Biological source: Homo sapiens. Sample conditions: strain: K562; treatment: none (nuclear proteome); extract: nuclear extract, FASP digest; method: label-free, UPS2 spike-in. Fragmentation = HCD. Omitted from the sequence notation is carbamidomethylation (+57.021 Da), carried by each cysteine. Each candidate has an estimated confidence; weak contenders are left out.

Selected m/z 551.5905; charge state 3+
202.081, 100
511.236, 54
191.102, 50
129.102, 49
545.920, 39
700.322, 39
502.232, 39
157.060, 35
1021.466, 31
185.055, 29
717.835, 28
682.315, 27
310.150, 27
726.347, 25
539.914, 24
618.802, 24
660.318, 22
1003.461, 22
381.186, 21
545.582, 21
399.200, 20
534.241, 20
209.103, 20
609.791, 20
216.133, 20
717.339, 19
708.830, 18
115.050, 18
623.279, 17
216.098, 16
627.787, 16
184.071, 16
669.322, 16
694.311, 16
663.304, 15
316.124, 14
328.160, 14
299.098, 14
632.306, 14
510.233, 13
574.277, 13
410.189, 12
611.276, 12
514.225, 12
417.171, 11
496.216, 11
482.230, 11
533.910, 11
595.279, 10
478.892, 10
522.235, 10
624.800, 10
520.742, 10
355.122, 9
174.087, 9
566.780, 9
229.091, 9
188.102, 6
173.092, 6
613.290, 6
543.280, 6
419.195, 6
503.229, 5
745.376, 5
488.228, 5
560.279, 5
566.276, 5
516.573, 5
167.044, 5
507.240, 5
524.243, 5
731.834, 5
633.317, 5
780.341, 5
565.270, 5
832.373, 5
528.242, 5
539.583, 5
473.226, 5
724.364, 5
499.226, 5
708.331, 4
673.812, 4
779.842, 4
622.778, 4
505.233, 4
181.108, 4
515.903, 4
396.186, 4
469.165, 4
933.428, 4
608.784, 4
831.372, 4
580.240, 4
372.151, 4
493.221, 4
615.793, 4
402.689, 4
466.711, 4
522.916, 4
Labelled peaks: y2 +TA 191.10 | y3 +H 328.16 | y4 +A 399.20 | y5 +D 514.23 | y6 +V 613.29 | y7 +S 700.32 | y8(2+) +H 419.20 | y10 +PS 1021.47 | y10(2+) 511.24 | y12(2+) +SK 618.80 | y13(2+) +T 669.32 | y14(2+) +N 726.35 | b2 +SN 202.08 | b3 +N 316.12 | b4 +T 417.17 | b6 +SK 632.31 | b10(2+) 520.74 | b12(2+) +VD 627.79 | b13(2+) +A 663.30 | b14(2+) +H 731.83 | y2-H2O 173.09 | y3-H2O 310.15 | y4-H2O 381.19 | y5-H2O 496.22 | y6-H2O 595.28 | y7-H2O 682.32 | y8-H2O(2+) 410.19 | y10-H2O 1003.46 | y10-H2O(2+) 502.23 | y11-H2O(2+) 566.28 | y12-H2O(2+) 609.79 | y13-H2O(2+) 660.32 | y14-H2O(2+) 717.34 | y14-NH3(2+) 717.84 | b2-H2O 184.07 | b2-NH3 185.06 | b3-NH3 299.10 | a2 174.09 | p-H2O(3+) 545.58 | p-NH3(3+) 545.92 | int AH-CO 181.11 | int NT-CO 188.10 | int AH 209.10 | int NT 216.10 | int SK 216.13 | int NN 229.09 | int PSHSVD 623.28
First choice: SNNTSKPSHSVDAHTA, probability 0.99
PTMs: none; Formula: C66H105N23O27; Calculated mass: 1651.7550 Da; Explained intensity: 68%; Bond coverage: 11 of 15; From protein: Histone-binding protein RBBP4 (RBBP4, Q09028); Residues: 259-274; Organism: Homo sapiens; Residues whose order the peaks leave open: S1-N2, S5-K6, P7-S8, T15-A16